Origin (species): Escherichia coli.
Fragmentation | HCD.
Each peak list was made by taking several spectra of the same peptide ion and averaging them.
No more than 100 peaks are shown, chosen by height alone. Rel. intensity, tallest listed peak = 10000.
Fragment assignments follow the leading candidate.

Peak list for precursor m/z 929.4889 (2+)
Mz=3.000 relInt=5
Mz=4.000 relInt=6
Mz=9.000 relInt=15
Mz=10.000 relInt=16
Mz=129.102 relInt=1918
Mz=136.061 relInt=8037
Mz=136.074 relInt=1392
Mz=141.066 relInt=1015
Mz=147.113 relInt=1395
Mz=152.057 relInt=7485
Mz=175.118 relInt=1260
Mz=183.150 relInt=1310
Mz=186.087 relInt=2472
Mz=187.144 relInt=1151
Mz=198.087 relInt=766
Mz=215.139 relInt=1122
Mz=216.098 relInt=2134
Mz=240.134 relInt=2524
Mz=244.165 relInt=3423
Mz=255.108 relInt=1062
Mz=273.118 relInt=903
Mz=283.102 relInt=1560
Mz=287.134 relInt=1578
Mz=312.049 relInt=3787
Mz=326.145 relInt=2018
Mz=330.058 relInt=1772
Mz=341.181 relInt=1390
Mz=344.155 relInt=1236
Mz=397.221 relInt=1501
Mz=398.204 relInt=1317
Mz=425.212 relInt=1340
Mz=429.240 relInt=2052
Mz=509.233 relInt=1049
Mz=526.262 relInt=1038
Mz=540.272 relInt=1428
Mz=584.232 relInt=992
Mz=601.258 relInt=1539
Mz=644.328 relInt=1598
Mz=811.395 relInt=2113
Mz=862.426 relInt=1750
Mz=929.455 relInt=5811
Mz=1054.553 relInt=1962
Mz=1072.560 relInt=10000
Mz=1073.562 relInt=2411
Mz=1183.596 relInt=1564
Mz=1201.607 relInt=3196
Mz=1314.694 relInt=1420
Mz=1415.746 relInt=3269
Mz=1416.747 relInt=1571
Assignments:
  129.102 y1-H2O+
  147.113 y1+
  186.087 b2+
  187.144 internal-TL-CO
  198.087 internal-NT-H2O
  215.139 internal-TL
  216.098 internal-NT
  244.165 y2+
  255.108 internal-NTG-H2O
  273.118 internal-NTG
  287.134 b3+
  326.145 b4-H2O+
  344.155 b4+
  425.212 b5-H2O+
  429.240 y4+
  526.262 b6-H2O+
  644.328 y5-NH3+
  862.426 y7+
  1054.553 y9-H2O+
  1072.560 y9+
  1073.562 y9+ M+1
  1183.596 y10-H2O+
  1201.607 y10+
  1314.694 y11+
  1415.746 y12+
  1416.747 y12+ M+1
Match: ANTGVTLEPINSK[Benzoyl]NAPK, 0.99
Formula: C82H132N22O27; Explained intensity: 53%